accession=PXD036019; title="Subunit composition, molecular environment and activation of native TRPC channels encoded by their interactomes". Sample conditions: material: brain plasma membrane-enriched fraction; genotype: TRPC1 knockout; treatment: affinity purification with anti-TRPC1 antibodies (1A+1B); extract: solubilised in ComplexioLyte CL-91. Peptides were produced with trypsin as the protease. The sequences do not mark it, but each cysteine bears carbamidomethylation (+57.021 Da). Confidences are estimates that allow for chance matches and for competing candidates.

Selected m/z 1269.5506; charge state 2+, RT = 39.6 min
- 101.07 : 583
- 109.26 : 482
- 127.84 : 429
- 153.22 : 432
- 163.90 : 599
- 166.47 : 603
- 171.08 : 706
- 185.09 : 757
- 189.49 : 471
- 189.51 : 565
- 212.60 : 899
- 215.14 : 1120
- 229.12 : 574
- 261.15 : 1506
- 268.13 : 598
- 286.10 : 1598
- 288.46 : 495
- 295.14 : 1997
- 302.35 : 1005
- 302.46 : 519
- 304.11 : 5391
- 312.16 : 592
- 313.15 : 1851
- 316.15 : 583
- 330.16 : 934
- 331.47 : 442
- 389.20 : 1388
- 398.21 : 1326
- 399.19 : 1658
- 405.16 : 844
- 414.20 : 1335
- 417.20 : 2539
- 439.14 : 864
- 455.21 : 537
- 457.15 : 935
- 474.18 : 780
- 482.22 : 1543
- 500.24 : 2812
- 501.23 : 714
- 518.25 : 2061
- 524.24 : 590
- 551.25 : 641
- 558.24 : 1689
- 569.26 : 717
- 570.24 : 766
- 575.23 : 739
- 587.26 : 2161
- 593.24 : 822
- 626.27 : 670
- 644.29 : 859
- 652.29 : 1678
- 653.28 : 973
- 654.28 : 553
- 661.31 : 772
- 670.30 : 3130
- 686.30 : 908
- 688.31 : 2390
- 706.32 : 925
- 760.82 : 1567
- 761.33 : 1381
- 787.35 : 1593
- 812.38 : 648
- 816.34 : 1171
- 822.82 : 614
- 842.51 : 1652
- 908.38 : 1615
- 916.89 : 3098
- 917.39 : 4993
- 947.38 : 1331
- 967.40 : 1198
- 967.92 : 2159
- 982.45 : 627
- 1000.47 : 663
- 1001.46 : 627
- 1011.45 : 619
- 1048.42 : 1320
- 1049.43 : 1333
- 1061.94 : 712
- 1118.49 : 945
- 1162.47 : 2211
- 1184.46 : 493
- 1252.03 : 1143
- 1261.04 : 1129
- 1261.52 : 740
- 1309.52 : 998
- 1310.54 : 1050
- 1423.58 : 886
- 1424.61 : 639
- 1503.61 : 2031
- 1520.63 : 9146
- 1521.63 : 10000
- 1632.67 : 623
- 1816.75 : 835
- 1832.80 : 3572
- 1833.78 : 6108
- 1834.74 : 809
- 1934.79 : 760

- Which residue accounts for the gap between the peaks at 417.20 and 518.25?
  A gap of 101.05 fits threonine (T), residue mass 101.05.

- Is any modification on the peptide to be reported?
  Nope.

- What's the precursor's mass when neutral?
  In daltons, 2537.087, from (m/z − 1.00728) × 2.

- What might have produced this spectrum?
  TSDLTSTPSQPNFNTCTQCHNK
Assignment confidence: 99%

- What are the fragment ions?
  101.07 → immonium Q
171.08 → b2-H2O
185.09 → int(PS)
215.14 → int(LT)
229.12 → int(DL)
261.15 → y2
286.10 → b3-H2O
295.14 → int(PSQ-H2O)
304.11 → b3
312.16 → int(DLT-H2O)
313.15 → int(PSQ)
316.15 → int(SDL)
330.16 → int(DLT)
389.20 → a4
398.21 → y3
399.19 → b4-H2O
414.20 → int(TPSQ)
417.20 → b4
500.24 → b5-H2O
518.25 → b5
524.24 → int(PSQPN)
558.24 → y4
587.26 → b6-H2O
686.30 → y5
688.31 → b7-H2O
706.32 → b7
760.82 → y12++
761.33 → y12++ iso1
787.35 → y6
816.34 → y13-NH3++
908.38 → y15-NH3++
916.89 → y15++
917.39 → y15++ iso1
947.38 → y7
1048.42 → y8
1049.43 → y8 iso1
1162.47 → y9
1261.04 → prec-NH3++
1261.52 → prec-NH3++ iso1
1309.52 → y10
1310.54 → y10 iso1
1423.58 → y11
1424.61 → y11 iso1
1503.61 → y12-NH3
1520.63 → y12
1521.63 → y12 iso1